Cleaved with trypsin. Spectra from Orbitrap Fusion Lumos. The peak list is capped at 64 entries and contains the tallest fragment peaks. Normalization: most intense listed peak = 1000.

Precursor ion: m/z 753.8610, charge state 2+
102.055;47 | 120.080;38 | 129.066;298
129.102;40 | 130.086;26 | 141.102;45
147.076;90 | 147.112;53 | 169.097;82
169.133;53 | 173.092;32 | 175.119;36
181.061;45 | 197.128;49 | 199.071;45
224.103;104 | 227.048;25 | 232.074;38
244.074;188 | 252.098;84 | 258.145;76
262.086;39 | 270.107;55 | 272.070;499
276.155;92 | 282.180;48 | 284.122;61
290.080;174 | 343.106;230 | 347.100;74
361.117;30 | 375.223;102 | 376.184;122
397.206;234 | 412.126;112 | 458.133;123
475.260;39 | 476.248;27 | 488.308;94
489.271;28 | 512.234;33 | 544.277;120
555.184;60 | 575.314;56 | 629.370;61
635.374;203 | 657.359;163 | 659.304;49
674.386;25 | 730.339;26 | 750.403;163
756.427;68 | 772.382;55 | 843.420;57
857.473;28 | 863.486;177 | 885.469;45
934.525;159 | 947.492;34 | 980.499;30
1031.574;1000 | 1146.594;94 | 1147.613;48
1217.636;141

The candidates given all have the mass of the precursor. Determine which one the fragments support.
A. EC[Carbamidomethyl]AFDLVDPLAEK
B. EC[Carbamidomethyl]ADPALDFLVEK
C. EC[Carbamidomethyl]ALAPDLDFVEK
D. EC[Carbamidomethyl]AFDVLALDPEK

Choose B, EC[Carbamidomethyl]ADPALDFLVEK.

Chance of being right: 99%
Peak annotations: y9 (1031.574), b2-H2O (272.070), int. DPAL (397.206), b3-H2O (343.106), y5 (635.374), y7 (863.486), b2 (290.080), y6 (750.403), int. PALDFL (657.359), y8 (934.525), y11 (1217.636), b4-H2O (458.133), int. LDF (376.184), int. PALDF (544.277), y3 (375.223), y4 (488.308), y10 (1146.594), y2 (276.155), int. PA (169.097), y2-H2O (258.145), int. C[Carbamidomethyl]AD (347.100), int. ADP (284.122), b5-H2O (555.184), y1 (147.112), int. PAL (282.180), a1 (102.055), int. PA-CO (141.102), y1-H2O (129.102), a2 (262.086), int. C[Carbamidomethyl]A (232.074), F immonium (120.080), b3 (361.117), int. LDFL (489.271), y1-NH3 (130.086)